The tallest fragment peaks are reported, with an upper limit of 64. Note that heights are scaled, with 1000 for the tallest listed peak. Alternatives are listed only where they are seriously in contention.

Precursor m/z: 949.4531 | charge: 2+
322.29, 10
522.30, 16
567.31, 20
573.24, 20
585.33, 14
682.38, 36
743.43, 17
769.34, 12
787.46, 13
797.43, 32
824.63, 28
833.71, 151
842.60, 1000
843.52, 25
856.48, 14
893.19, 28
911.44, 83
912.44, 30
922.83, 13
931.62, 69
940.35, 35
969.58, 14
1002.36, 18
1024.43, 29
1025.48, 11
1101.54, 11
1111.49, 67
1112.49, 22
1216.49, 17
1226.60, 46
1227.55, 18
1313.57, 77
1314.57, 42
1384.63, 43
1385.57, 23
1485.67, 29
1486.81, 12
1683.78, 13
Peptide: LTPTTASDSINDC[Carbamidomethyl]SIFR
Posterior probability: 99%
Modifications: carbamidomethylation on C13 | Theoretical neutral mass: 1896.8887 Da | Precursor error: +1.5 ppm | Bond coverage: 13 of 16 | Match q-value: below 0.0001 | Residues the ladder does not order: P3-T4, S14-I15, F16-R17
Fragment matches: 842.60 y15++, 833.71 y15-H2O++, 911.44 y7, 1313.57 y11, 1111.49 y9, 1226.60 y10, 1384.63 y12, 1314.57 y11 M+1, 682.38 y5, 940.35 precursor-H2O++, 797.43 y6, 912.44 y7 M+1, 1485.67 y13, 1024.43 y8, 893.19 y16++, 1385.57 y12 M+1, 1112.49 y9 M+1, 567.31 b6-H2O, 1227.55 y10 M+1, 1216.49 b12, 522.30 y4, 856.48 b9-H2O, 969.58 b10-H2O, 585.33 b6, 787.46 b8, 1486.81 y13 M+1, 769.34 b8-H2O, 1101.54 b11, 1025.48 y8 M+1, 322.29 y2

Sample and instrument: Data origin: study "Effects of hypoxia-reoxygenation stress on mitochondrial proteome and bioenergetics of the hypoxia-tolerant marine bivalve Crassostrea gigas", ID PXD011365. Source organism: Magallana gigas. Experimental condition: material: gill mitochondria; extract: phosphoprotein-enriched mitochondrial proteins. For digestion, trypsin was used. Fragment m/z values are accurate only to about 0.5.